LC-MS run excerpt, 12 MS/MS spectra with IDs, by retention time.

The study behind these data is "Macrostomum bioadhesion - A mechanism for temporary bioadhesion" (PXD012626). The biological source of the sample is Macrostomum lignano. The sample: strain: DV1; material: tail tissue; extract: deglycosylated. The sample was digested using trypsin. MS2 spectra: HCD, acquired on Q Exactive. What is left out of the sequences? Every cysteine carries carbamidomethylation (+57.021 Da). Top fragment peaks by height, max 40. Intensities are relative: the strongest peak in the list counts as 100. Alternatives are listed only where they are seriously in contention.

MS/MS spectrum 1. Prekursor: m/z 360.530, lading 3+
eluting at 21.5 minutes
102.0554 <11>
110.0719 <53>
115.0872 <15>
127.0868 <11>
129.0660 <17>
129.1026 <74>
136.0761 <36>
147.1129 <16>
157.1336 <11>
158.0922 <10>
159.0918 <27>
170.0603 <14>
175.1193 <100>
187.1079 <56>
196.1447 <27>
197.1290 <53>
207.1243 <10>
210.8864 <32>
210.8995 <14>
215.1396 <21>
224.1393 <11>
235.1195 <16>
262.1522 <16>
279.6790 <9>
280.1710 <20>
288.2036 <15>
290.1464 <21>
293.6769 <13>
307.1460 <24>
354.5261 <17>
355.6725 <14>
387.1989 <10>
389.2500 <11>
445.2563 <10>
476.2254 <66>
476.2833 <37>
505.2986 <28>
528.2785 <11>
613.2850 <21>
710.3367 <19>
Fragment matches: 175.12: y_1, 290.15: y_2, 476.23: y_3, 613.29: y_4, 307.15: y_4^2, 710.34: y_5, 355.67: y_5^2, 158.09: y_1-NH3, 224.14: b_2-H2O, 293.68: b_5-H2O^2, 354.53: parent-H2O^3, 110.07: H immonium, 159.09: W immonium
Best candidate: QLKPHWDR, probability 99%
Modified residues: none | Elemental formula: C49H74N16O12 | Monoisotopic mass: 1078.5672 Da | Neutral mass: 1078.568 Da | Order taken from the database: Q1-K3

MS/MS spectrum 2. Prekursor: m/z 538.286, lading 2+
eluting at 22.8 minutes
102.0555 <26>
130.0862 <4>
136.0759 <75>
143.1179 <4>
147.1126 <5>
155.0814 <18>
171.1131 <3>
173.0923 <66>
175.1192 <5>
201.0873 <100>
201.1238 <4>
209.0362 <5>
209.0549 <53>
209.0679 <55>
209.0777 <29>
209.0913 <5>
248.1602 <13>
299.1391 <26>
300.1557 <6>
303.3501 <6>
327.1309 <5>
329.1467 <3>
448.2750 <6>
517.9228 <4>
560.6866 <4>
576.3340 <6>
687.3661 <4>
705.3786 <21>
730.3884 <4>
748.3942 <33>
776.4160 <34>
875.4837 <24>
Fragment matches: 147.11: y_1, 248.16: y_2, 448.28: y_4, 576.33: y_5, 705.38: y_6, 776.42: y_7, 875.48: y_8, 201.09: b_2, 300.16: b_3, 130.09: y_1-NH3, 687.37: y_6-H2O, 173.09: a_2, 143.12: int. VA-CO, 171.11: int. VA, 201.12: int. SL, 329.15: int. AEQ, 102.06: E immonium
Best candidate: AEVAEQSLTK, probability 99%
Modified residues: none | Elemental formula: C45H78N12O18 | Monoisotopic mass: 1074.5557 Da | Neutral mass: 1074.557 Da | Order taken from the database: A1-E2, S7-L8

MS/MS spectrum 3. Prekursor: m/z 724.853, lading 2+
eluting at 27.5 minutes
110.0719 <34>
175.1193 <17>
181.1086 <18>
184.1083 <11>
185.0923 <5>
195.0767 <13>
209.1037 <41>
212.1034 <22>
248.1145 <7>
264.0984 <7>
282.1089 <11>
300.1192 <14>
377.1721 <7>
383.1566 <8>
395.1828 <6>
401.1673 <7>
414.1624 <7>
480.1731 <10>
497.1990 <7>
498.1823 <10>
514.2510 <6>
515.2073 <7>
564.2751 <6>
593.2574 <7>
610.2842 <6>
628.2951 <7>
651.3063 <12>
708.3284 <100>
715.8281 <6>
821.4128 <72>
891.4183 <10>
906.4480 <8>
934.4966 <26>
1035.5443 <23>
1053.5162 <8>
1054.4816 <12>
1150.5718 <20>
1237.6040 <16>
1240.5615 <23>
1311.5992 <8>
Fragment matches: 175.12: y_1, 564.28: y_5, 651.31: y_6, 708.33: y_7, 821.41: y_8, 934.50: y_9, 1035.54: y_10, 1150.57: y_11, 1237.60: y_12, 212.10: b_2, 414.16: b_4, 515.21: b_5, 628.30: b_6, 195.08: b_2-NH3, 282.11: b_3-NH3, 497.20: b_5-H2O, 498.18: b_5-NH3, 610.28: b_6-H2O, 184.11: a_2, 185.09: int. PS, 300.12: int. PSD, 401.17: int. PSDT, 514.25: int. PSDTL
Best candidate: NPSDTLIGSNSSTR, probability 99%
Modified residues: none | Elemental formula: C57H97N19O25 | Monoisotopic mass: 1447.6903 Da | Neutral mass: 1447.691 Da | Order taken from the database: N1-P2, N10-T13

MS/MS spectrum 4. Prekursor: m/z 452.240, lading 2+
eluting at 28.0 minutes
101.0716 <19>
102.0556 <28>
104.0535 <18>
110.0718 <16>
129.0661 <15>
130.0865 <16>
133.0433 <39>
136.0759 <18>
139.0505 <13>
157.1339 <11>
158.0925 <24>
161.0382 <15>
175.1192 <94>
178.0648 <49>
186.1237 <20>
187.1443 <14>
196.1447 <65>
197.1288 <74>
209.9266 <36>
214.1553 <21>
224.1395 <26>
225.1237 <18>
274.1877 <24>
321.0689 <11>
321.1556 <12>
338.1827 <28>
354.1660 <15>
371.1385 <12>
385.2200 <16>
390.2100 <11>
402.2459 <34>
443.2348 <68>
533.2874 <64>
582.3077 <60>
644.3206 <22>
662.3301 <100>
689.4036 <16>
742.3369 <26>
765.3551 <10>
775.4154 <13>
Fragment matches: 175.12: y_1, 274.19: y_2, 402.25: y_3, 533.29: y_4, 662.33: y_5, 775.42: y_6, 158.09: y_1-NH3, 385.22: y_3-NH3, 644.32: y_5-H2O, 224.14: b_2-H2O, 225.12: b_2-NH3, 354.17: b_3-NH3, 101.07: a_1, 214.16: a_2, 443.23: parent-H2O^2, 102.06: E immonium, 104.05: M immonium
Best candidate: QLEMQVR, probability 99%
Modified residues: none | Elemental formula: C37H66N12O12S | Monoisotopic mass: 902.4644 Da | Neutral mass: 902.465 Da | Order taken from the database: none

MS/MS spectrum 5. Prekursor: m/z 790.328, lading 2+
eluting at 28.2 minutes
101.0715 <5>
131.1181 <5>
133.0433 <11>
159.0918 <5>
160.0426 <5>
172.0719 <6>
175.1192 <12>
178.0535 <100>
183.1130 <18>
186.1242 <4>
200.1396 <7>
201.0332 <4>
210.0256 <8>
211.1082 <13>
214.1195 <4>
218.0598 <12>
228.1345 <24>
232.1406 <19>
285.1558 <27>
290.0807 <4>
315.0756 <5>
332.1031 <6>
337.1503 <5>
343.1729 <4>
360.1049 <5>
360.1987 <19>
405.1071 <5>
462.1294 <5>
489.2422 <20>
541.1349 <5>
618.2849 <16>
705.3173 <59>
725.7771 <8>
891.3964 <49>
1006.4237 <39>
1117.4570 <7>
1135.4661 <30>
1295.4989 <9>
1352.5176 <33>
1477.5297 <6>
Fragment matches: 175.12: y_1, 232.14: y_2, 360.20: y_3, 489.24: y_4, 618.28: y_5, 705.32: y_6, 891.40: y_7, 1006.42: y_8, 1135.47: y_9, 1295.50: y_10, 1352.52: y_11, 228.13: b_2, 285.16: b_3, 343.17: y_3-NH3, 1117.46: y_9-H2O, 211.11: b_2-NH3, 200.14: a_2, 172.07: int. NG, 218.06: int. GC, 290.08: int. CE, 332.10: int. NGC, 405.11: int. CED, 462.13: int. GCED, 101.07: Q immonium, 133.04: C(cam) immonium, 159.09: W immonium
Best candidate: LNGCEDWSEEQGR, probability 99%
Modified residues: only the fixed ones | Elemental formula: C63H94N20O26S | Monoisotopic mass: 1578.6369 Da | Neutral mass: 1578.641 Da | Order taken from the database: L1-N2

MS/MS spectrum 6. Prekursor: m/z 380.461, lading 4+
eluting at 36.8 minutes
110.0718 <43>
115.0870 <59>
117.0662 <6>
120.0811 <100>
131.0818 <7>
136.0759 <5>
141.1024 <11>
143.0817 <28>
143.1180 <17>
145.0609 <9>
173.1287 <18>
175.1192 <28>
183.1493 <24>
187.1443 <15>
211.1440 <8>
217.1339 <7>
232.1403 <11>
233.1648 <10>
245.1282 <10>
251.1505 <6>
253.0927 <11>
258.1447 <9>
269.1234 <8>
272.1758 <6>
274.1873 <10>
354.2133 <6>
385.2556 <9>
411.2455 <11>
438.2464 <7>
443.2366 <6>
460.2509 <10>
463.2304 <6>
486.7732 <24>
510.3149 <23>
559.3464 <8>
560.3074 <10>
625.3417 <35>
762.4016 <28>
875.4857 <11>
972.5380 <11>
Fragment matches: 175.12: y_1, 274.19: y_2, 411.25: y_3, 510.31: y_4, 625.34: y_5, 762.40: y_6, 875.49: y_7, 438.25: y_7^2, 972.54: y_8, 486.77: y_8^2, 560.31: y_9^2, 143.08: b_2, 269.12: b_4-H2O, 115.09: a_2, 117.07: int. SG-CO, 145.06: int. SG, 183.15: int. PL-CO, 211.14: int. PL, 217.13: int. FP-CO, 245.13: int. FP, 251.15: int. LH, 253.09: int. HD, 258.14: int. SGI, 463.23: int. PLHD, 110.07: H immonium, 120.08: F immonium
Best candidate: AASGIFPLHDVHVR, probability 99%
Modified residues: none | Elemental formula: C69H107N21O18 | Monoisotopic mass: 1517.8103 Da | Neutral mass: 1517.815 Da | Order taken from the database: S3-I5

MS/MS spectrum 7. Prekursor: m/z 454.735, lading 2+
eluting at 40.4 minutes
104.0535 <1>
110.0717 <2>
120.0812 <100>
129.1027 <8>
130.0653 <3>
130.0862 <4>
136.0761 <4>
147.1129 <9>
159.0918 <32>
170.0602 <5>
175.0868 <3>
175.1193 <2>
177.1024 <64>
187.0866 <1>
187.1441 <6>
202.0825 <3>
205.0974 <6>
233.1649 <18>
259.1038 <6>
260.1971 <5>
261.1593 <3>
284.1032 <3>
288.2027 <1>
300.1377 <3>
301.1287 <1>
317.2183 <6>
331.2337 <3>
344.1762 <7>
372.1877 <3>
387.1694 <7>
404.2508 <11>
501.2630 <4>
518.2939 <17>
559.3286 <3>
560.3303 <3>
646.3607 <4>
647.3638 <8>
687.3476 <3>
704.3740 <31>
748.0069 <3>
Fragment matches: 147.11: y_1, 260.20: y_2, 317.22: y_3, 404.25: y_4, 518.29: y_5, 704.37: y_6, 205.10: b_2, 129.10: y_1-H2O, 130.09: y_1-NH3, 501.26: y_5-NH3, 687.35: y_6-NH3, 344.18: y_6-NH3^2, 187.09: b_2-H2O, 177.10: a_2, 202.08: int. NS, 259.10: int. NSG, 301.13: int. WN, 372.19: int. NSGL, 120.08: F immonium, 159.09: W immonium
Best candidate: GFWNSGLK, probability 99%
Modified residues: none | Elemental formula: C43H61N11O11 | Monoisotopic mass: 907.4552 Da | Neutral mass: 907.455 Da | Order taken from the database: G1-F2

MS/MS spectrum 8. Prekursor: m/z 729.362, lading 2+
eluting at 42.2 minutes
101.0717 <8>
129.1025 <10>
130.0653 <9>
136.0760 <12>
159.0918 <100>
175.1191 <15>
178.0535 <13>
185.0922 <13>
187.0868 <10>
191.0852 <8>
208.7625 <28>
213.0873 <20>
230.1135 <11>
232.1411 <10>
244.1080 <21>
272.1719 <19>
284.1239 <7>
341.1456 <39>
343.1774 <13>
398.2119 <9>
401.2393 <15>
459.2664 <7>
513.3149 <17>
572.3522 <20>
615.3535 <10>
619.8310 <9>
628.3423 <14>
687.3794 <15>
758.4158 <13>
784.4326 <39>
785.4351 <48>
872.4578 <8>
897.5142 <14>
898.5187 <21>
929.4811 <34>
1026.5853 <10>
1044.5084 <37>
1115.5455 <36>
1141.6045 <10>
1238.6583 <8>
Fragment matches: 175.12: y_1, 232.14: y_2, 459.27: y_4, 572.35: y_5, 687.38: y_6, 758.42: y_7, 872.46: y_8, 929.48: y_9, 1044.51: y_10, 1115.55: y_11, 343.18: b_3, 129.10: a_2, 244.11: int. GW, 159.09: W immonium
Best candidate: VGWADGNADLNLGR, probability 99%
Modified residues: none | Elemental formula: C62H96N20O21 | Monoisotopic mass: 1456.7059 Da | Neutral mass: 1456.709 Da | Order taken from the database: V1-W3, N11-L12
Probably co-isolated: MSPDQLGVDLQPR (2+, m/z 728.37): 272.17: y_2, 513.31: y_4, 628.34: y_5, 784.43: y_7, 897.51: y_8

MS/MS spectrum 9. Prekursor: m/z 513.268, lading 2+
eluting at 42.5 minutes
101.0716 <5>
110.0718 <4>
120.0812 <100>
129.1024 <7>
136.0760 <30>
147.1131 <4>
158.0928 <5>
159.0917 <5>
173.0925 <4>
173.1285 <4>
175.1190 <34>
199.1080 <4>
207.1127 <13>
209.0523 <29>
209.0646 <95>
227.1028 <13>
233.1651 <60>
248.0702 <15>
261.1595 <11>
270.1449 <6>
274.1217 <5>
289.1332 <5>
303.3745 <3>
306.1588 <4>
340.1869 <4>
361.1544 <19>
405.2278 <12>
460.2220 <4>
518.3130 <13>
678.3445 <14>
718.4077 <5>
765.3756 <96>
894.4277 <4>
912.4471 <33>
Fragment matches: 175.12: y_1, 306.16: y_2, 405.23: y_3, 518.31: y_4, 678.34: y_5, 765.38: y_6, 912.45: y_7, 261.16: b_2, 158.09: y_1-NH3, 289.13: y_2-NH3, 894.43: y_7-H2O, 233.17: a_2, 248.07: int. SC, 274.12: int. CL, 361.15: int. SCL, 460.22: int. SCLV, 120.08: F immonium
Best candidate: IFSCLVMR, probability 99%
Modified residues: only the fixed ones | Elemental formula: C45H76N12O11S2 | Monoisotopic mass: 1024.5198 Da | Neutral mass: 1024.521 Da | Order taken from the database: none

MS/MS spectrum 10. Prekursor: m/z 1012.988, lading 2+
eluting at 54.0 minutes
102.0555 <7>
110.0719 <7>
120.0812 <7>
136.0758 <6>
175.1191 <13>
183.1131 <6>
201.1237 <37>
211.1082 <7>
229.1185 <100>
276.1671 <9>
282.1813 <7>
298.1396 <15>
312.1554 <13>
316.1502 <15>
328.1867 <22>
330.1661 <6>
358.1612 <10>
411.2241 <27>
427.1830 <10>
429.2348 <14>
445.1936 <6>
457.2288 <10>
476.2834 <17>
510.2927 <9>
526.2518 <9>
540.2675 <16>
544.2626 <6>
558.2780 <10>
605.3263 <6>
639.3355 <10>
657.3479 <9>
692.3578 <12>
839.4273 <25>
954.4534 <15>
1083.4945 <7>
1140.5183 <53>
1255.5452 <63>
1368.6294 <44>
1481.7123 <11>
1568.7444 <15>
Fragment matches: 175.12: y_1, 276.17: y_2, 476.28: y_4, 605.33: y_5, 692.36: y_6, 839.43: y_7, 954.45: y_8, 1083.49: y_9, 1140.52: y_10, 1255.55: y_11, 1368.63: y_12, 1481.71: y_13, 1568.74: y_14, 229.12: b_2, 328.19: b_3, 457.23: b_4, 544.26: b_5, 657.35: b_6, 211.11: b_2-H2O, 526.25: b_5-H2O, 639.34: b_6-H2O, 201.12: a_2, 429.23: a_4, 298.14: int. VES-H2O, 312.16: int. ESL-H2O, 316.15: int. VES, 330.17: int. ESL, 358.16: int. EVE, 445.19: int. EVES, 102.06: E immonium, 120.08: F immonium
Best candidate: VEVESLIDGEDFSESLTR, probability 99%
Modified residues: none | Elemental formula: C86H137N21O35 | Monoisotopic mass: 2023.9586 Da | Neutral mass: 2023.961 Da | Order taken from the database: V1-E2, S15-L16

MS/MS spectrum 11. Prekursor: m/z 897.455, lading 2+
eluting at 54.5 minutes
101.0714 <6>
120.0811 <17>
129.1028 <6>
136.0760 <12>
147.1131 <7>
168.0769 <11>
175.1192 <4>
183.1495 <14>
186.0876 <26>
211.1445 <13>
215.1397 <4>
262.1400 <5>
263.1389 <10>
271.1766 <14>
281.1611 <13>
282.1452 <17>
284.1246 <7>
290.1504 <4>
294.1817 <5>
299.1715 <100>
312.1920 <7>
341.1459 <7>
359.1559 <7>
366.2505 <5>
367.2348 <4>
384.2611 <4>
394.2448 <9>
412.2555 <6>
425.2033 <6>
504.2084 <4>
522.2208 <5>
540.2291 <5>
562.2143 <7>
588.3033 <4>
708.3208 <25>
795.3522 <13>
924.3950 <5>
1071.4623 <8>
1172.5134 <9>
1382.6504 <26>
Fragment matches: 147.11: y_1, 262.14: y_2, 425.20: y_3, 540.23: y_4, 708.32: y_6, 795.35: y_7, 924.40: y_8, 1071.46: y_9, 1172.51: y_10, 1382.65: y_12, 186.09: b_2, 299.17: b_3, 412.26: b_4, 129.10: y_1-H2O, 522.22: y_4-H2O, 168.08: b_2-H2O, 281.16: b_3-H2O, 282.15: b_3-NH3, 394.24: b_4-H2O, 101.07: a_1, 271.18: a_3, 384.26: a_4, 183.15: int. LP-CO, 211.14: int. LP, 215.14: int. LT, 284.12: int. PAD, 294.18: int. PLT-H2O, 312.19: int. PLT, 562.21: int. PADYD, 588.30: int. PLTFE, 120.08: F immonium, 136.08: Y immonium
Best candidate: QGLLPLTFESPADYDK, probability 99%
Modified residues: none | Elemental formula: C82H124N18O27 | Monoisotopic mass: 1792.8883 Da | Neutral mass: 1792.895 Da | Order taken from the database: Q1-G2, P5-L6, P11-A12

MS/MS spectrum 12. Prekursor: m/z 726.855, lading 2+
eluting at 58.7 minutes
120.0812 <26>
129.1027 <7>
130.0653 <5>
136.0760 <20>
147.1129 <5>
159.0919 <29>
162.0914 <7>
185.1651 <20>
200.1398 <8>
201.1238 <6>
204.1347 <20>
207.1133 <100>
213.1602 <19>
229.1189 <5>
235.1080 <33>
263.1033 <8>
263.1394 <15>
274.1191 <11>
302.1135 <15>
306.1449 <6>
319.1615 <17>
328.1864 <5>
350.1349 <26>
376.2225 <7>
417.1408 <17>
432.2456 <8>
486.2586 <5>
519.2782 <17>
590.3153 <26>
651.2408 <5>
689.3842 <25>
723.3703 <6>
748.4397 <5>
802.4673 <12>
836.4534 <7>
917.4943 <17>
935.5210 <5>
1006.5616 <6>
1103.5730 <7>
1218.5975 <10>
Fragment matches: 147.11: y_1, 204.13: y_2, 319.16: y_3, 432.25: y_4, 519.28: y_5, 590.32: y_6, 689.38: y_7, 802.47: y_8, 917.49: y_9, 1103.57: y_10, 1218.60: y_11, 235.11: b_2, 350.13: b_3, 651.24: b_5, 129.10: y_1-H2O, 207.11: a_2, 185.17: int. IV-CO, 201.12: int. SL, 213.16: int. IV, 229.12: int. DI, 263.10: int. FD, 274.12: int. DW-CO, 302.11: int. DW, 328.19: int. DIV, 417.14: int. DWD, 120.08: F immonium, 159.09: W immonium
Best candidate: SFDWDIVASLDGK, probability 99%
Modified residues: none | Elemental formula: C66H97N15O22 | Monoisotopic mass: 1451.6933 Da | Neutral mass: 1451.695 Da | Order taken from the database: S1-F2